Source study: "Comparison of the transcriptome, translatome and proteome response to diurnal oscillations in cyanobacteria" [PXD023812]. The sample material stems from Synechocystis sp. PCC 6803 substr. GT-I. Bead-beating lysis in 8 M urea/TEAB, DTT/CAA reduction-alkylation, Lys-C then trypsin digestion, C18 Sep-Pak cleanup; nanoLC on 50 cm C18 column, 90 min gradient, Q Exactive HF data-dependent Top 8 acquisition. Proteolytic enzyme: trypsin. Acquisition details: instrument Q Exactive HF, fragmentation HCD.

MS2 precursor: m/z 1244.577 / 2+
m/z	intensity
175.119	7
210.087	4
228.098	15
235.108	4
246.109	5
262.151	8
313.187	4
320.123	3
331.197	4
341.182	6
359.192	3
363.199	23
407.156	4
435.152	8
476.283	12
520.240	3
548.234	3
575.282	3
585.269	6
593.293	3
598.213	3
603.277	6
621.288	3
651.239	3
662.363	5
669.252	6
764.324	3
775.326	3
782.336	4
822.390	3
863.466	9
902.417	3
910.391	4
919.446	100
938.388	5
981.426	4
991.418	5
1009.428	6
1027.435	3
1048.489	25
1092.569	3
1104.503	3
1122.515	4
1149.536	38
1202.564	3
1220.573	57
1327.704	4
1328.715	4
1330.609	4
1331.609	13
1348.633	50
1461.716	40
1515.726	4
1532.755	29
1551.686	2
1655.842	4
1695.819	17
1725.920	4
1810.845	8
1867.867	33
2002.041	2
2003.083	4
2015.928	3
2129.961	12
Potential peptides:
- GSTLN[Deamidated]FGDYALQATEPC[Carbamidomethyl]WITSR - 0.95
PTMs: deamidation on N5 and carbamidomethylation on C17 | Molecular formula: C109H162N28O37S | Calculated mass: 2487.1376 Da | Intensity explained: 86% | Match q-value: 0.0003 | Protein match: Large ribosomal subunit protein uL16 (rplP, P73313) | Residues: 24-45 | Observed mass: 2487.139 Da | Order not shown by the fragments: G1-T3, N5-F6
Fragment annotation: 175.119 y(1), 228.098 b(3)-H2O, 235.108 int. YA, 246.109 b(3), 262.151 y(2), 313.187 int. ALQ, 320.123 int. N[Deamidated]FG, 331.197 a(4), 341.182 b(4)-H2O, 359.192 b(4), 363.199 y(3), 407.156 int. GDYA, 435.152 int. N[Deamidated]FGD, 476.283 y(4), 593.293 a(6), 603.277 b(6)-H2O, 621.288 b(6), 662.363 y(5), 775.326 b(8)-H2O, 822.390 y(6), 902.417 y(7)-NH3, 919.446 y(7), 938.388 b(9)-H2O, 1009.428 b(10)-H2O, 1027.435 b(10), 1048.489 y(8), 1122.515 b(11)-H2O, 1149.536 y(9), 1202.564 y(10)-H2O, 1220.573 y(10), 1331.609 y(11)-NH3, 1348.633 y(11), 1461.716 y(12), 1515.726 y(13)-NH3, 1532.755 y(13), 1551.686 b(15)-H2O, 1695.819 y(14), 1810.845 y(15), 1867.867 y(16), 2129.961 y(18)